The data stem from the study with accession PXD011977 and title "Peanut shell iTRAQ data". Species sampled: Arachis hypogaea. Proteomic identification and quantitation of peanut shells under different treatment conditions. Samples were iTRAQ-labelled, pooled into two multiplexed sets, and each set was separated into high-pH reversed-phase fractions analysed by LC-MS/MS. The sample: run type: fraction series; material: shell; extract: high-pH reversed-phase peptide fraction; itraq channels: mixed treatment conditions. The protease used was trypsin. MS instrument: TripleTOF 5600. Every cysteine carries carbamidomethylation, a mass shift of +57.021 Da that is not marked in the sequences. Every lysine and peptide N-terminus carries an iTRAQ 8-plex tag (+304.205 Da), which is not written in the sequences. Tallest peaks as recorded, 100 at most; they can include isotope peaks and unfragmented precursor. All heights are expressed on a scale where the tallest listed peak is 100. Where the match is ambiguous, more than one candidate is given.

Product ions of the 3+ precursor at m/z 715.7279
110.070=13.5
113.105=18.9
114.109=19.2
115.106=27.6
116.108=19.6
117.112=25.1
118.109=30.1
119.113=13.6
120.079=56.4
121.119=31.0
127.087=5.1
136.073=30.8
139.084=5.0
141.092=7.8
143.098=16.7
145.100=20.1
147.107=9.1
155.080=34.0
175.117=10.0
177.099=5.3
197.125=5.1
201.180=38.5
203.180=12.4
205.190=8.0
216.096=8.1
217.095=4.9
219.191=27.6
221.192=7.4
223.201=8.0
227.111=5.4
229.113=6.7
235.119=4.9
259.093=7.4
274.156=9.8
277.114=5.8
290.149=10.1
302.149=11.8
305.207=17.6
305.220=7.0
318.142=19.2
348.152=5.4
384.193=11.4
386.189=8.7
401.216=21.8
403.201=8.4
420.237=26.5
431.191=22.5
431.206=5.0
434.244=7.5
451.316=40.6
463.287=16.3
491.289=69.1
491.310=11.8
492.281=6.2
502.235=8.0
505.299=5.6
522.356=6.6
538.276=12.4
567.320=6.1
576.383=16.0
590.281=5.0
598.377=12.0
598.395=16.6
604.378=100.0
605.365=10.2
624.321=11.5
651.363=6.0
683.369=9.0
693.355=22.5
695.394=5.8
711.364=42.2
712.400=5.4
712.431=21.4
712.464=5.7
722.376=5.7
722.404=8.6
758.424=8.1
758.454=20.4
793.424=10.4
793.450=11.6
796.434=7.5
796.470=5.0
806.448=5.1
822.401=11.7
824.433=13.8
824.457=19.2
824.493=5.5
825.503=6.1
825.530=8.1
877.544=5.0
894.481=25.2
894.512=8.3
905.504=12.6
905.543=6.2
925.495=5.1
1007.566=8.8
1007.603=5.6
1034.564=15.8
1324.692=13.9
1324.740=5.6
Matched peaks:
113.11	reporter ion
114.11	reporter ion
115.11	reporter ion
116.11	reporter ion
117.11	reporter ion
118.11	reporter ion
119.11	reporter ion
121.12	reporter ion
302.15	int(PGF)
431.19	int(PGFE)
451.32	y1
491.29	b1
576.38	a2
598.40	y2
604.38	b2
695.39	y3-NH3
712.43	y3
758.45	b4
825.50	y4
905.50	b5
1034.56	b6
First choice: WLPGFEASQLNFK
Match confidence: 99%
Formula: C88[13C]14H153N23[15N]2O25; Calculated monoisotopic mass: 2144.1880 Da; Precursor error: -12.2 ppm
Looks chimeric with: DFGSIPGYLTAALHPER/3 at m/z 716.71, with y3 401.22, y4 538.28, y5 651.36, b4 711.36, y8 894.48, y9 1007.57